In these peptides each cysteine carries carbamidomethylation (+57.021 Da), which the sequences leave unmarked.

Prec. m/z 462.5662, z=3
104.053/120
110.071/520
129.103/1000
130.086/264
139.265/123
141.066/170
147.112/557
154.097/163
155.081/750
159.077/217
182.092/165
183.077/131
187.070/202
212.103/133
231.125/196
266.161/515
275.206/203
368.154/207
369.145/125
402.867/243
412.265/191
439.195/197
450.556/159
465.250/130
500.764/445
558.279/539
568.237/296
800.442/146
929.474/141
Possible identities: {"QAADAEMEKHKK": "99%"}
Chemical formula: C57H96N18O20S
Precursor error: -0.1 ppm
Explained intensity: 73%
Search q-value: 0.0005
Protein's organism: Homo sapiens
Order not fixed by the main ion series: Q1-A3, M7-K9
Peak labels:
129.103  y1-H2O
147.112  y1
558.279  y9(2+)
110.071  immonium H
266.161  KH internal
500.764  y8(2+)
568.237  b6-H2O
130.086  y1-NH3
159.077  AD-CO internal
368.154  b4-H2O
275.206  y2
187.070  AD internal
439.195  b5-H2O
412.265  y3
182.092  b2-H2O
800.442  y6
183.077  b2-NH3
465.250  y7(2+)
104.053  immonium M

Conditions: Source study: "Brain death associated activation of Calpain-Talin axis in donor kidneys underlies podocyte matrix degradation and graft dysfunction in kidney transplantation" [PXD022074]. Sampled organism(s): Homo sapiens. Peptides were generated by digestion with trypsin. Acquisition was done on Q Exactive HF.